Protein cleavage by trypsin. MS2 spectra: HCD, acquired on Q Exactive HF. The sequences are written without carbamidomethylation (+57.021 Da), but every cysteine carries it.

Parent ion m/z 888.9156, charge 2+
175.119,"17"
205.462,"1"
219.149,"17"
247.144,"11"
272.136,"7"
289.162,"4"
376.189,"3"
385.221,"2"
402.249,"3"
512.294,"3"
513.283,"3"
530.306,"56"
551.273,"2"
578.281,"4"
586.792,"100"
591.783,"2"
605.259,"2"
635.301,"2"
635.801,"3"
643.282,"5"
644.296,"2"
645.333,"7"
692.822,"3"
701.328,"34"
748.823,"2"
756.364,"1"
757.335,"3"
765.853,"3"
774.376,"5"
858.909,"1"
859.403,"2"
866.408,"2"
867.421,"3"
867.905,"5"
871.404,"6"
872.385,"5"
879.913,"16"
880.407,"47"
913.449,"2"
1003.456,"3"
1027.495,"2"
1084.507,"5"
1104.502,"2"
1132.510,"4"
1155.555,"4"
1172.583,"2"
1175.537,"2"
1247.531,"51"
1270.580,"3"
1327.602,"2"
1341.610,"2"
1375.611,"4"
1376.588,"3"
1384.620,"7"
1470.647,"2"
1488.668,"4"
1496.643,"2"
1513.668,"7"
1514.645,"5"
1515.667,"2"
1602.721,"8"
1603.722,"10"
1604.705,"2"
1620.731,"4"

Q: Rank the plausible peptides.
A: {"FVEGGDAGNREDQINR": "firm, 99%"}

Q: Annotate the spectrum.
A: 586.79 = y10²⁺, 530.31 = y4, 1247.53 = b12, 880.41 = parent-NH3²⁺, 701.33 = y13²⁺, 175.12 = y1, 219.15 = a2, 879.91 = parent-H2O²⁺, 247.14 = b2, 1603.72 = b15 13C, 1602.72 = b15, 1513.67 = y14-NH3, 1384.62 = y13-NH3, 645.33 = y5, 272.14 = y2-NH3, 1084.51 = y9-NH3, 774.38 = y6, 578.28 = y10-NH3²⁺, 1155.56 = y10-NH3, 1488.67 = b14, 1132.51 = b11, 289.16 = y2, 1375.61 = b13, 692.82 = y13-NH3²⁺, 513.28 = y4-NH3, 765.85 = y14²⁺, 757.34 = y6-NH3, 1003.46 = b10, 376.19 = b3, 402.25 = y3, 635.80 = y11-NH3²⁺, 1270.58 = y11-NH3, 512.29 = y4-H2O, 1027.50 = y8-NH3, 635.30 = y11-H2O²⁺, 605.26 = b6, 644.30 = y11²⁺, 551.27 = y9²⁺, 1327.60 = y12-NH3, 1172.58 = y10, 913.45 = y7-NH3, 1104.50 = a11, 1470.65 = b14-H2O, 385.22 = y3-NH3, 756.36 = y6-H2O

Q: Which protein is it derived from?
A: Large ribosomal subunit protein uL30 (RPL7, P18124), residues 227 to 242.

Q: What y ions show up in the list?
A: y1, y2, y3, y4, y5, y6, y9, y10, y11, y13 and y14.

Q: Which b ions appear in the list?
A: b2, b3, b6, b10, b11, b12, b13, b14 and b15.